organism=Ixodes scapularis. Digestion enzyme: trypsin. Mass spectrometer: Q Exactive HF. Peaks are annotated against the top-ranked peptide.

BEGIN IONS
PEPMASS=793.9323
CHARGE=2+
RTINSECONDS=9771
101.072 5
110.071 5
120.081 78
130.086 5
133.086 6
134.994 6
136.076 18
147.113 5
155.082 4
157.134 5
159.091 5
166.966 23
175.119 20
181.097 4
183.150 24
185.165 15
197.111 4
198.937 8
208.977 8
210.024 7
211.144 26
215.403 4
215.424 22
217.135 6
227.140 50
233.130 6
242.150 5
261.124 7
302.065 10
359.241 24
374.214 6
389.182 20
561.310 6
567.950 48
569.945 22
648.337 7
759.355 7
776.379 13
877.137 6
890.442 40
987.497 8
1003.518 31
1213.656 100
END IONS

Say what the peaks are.
y1 +R at 175.119 | y3 +LA at 359.241 | y5 +SD at 561.310 | y6 +S at 648.337 | y7 +Q at 776.379 | y8 +N at 890.442 | y9 +L at 1003.518 | y11 +PL at 1213.656 | b2 +[+42.0106]-AL at 227.140 | b3 +F at 374.214 | y7-NH3 at 759.355 | int. PL-CO at 183.150 | int. PL at 211.144 | imm Q at 101.072 | imm F at 120.081

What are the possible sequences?
[+42.0106]-ALFPLLNQSSDLAR
Estimated probability: 0.99

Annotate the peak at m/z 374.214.
The annotation at m/z 374.214 is b3, which stands for the first 3 residues (ALF), charge 1+.